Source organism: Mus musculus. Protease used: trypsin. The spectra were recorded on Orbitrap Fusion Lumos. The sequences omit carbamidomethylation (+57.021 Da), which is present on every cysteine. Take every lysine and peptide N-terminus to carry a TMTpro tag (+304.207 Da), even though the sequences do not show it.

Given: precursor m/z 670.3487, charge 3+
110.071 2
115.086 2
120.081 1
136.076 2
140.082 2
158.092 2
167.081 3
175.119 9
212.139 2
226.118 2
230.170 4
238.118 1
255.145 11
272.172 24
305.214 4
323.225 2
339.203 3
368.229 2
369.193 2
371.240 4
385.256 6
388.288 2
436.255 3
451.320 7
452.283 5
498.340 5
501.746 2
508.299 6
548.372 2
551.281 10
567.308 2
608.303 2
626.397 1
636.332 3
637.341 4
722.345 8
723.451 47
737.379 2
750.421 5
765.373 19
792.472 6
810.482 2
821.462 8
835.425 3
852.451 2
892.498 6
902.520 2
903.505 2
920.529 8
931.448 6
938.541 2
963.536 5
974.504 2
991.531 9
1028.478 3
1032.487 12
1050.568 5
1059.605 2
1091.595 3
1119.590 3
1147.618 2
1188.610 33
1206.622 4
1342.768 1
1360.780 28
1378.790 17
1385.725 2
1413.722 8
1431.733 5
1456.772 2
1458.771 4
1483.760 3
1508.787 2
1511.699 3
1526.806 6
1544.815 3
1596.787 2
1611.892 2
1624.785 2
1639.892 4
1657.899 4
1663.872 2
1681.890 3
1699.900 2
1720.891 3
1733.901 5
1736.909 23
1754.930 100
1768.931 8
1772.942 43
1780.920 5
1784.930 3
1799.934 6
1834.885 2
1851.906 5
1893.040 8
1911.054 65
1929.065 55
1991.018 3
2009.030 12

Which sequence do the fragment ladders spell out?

At charge 3+, a precursor m/z of 670.3487 gives a neutral mass of 2008.024 Da.

y series from the C-terminal end, starting value H2O + H+ (19.018):
y1 175.119: +156.101 = R
y2 272.172: +97.053 = P
y3 385.256: +113.084 = L/I
y4 498.340: +113.084 = L/I
y5 626.397: +128.057 = Q
y6 723.451: +97.054 = P
Step from the final y ion to the whole peptide (MH+): 1285.58 = a gap of unknown composition

b series, read from the N-terminus, starting from a proton (1.007):
b1 436.255: +435.248 = M with the terminal +304.21
b2 551.281: +115.026 = D
b3 608.303: +57.022 = G
b4 722.345: +114.042 = N
b5 835.425: +113.080 = L/I
b6 991.531: +156.106 = R
b7 1119.590: +128.059 = Q
b? 1511.699: +392.109 = a gap of unknown composition
b? 1624.785: +113.086 = L/I
Step from the last b ion to MH+ less water: 366.24 = a gap of unknown composition

Across the two ladders, b 1119.590 to the complement of y 723.451: 167.00 = S(+79.97)

Matched peptide: MDGNLRQS[Phospho]PQLLPR. Calculated mass: 2008.025 Da. Telling L from I takes more than these masses.

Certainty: confident, 99%
Fragment assignments: 175.119 y1 +R, 272.172 y2 +P, 385.256 y3 +L, 498.340 y4 +L, 626.397 y5 +Q, 723.451 y6 +P, 436.255 b1 +M, 551.281 b2 +D, 608.303 b3 +G, 722.345 b4 +N, 835.425 b5 +L, 991.531 b6 +R, 1119.590 b7 +Q, 1511.699 b10 +S[Phospho]PQ, 1624.785 b11 +L, 158.092 y1-NH3, 255.145 y2-NH3, 368.229 y3-NH3, 792.472 y7-H3PO4, 920.529 y8-H3PO4, 1360.780 y12-H3PO4, 974.504 b6-NH3, 1188.610 b8-H3PO4, 1413.722 b10-H3PO4, 1526.806 b11-H3PO4, 1639.892 b12-H3PO4, 963.536 a6, 1091.595 a7, 1596.787 a11, 2009.030 precursor, 339.203 int(PQL), 452.283 int(PQLL), 305.214 tag ion